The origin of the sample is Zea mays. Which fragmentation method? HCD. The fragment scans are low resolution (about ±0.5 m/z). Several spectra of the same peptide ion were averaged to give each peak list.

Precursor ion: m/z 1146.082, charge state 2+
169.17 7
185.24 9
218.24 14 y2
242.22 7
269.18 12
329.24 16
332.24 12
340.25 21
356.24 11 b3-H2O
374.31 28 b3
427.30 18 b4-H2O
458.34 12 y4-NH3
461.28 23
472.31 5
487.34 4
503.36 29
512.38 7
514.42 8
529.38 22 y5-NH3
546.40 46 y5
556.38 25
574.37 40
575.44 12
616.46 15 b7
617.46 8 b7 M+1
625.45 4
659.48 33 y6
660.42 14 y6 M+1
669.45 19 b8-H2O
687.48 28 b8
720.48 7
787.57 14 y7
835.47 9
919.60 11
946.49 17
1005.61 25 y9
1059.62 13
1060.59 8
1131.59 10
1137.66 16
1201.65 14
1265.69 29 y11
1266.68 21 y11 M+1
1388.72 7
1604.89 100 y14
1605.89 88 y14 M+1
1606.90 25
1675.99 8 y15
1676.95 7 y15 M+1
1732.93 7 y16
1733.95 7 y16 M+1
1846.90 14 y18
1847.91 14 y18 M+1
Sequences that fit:
  FLIAGGGAPEIEMSMQLAAWAK | 0.99
Modified residues: none
Calculated mass: 2290.1490 Da
Bond coverage: 11 of 21